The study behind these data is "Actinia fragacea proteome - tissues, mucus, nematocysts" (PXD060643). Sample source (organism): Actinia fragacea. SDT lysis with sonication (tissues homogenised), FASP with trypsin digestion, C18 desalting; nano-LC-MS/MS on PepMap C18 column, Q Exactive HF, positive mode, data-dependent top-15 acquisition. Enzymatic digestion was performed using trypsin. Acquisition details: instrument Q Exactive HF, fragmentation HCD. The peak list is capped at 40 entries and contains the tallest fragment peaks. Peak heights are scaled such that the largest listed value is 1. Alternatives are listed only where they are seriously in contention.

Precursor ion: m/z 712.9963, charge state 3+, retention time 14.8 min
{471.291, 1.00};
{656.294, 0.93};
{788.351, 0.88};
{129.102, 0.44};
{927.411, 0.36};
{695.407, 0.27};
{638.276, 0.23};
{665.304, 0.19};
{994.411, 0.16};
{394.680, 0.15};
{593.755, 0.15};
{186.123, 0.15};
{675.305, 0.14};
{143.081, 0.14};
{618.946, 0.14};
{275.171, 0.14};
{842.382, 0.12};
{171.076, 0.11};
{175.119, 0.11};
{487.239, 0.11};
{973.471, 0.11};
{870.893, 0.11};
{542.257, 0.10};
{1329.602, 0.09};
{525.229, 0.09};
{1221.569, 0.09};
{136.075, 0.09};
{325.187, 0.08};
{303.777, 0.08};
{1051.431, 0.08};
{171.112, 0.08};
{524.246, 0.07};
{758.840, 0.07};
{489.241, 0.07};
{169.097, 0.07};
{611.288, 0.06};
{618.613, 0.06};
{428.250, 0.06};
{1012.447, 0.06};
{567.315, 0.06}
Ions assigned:
| m/z | ion |
|---|---|
| 143.081 | int. GP[Oxidation]-CO |
| 169.097 | int. PA |
| 171.076 | int. GP[Oxidation] |
| 171.112 | b2 |
| 175.119 | y1 |
| 186.123 | int. GK |
| 394.680 | y7^2 |
| 487.239 | y9^2 |
| 489.241 | y4 |
| 525.229 | int. P[Oxidation]GPAGE |
| 542.257 | int. P[Oxidation]GADGK |
| 618.613 | y19^3 |
| 656.294 | y13-H2O^2 |
| 665.304 | y13^2 |
| 675.305 | y6 |
| 788.351 | y7 |
| 842.382 | y17^2 |
| 870.893 | y18^2 |
| 927.411 | y19^2 |
| 973.471 | y9 |
| 1012.447 | y21^2 |
| 1329.602 | y13 |
Likeliest peptide: LGP[Oxidation]P[Oxidation]GPAGEP[Oxidation]GADGKP[Oxidation]GEQGER 0.75; another sequence or form 0.25
Measured neutral mass: 2135.967 Da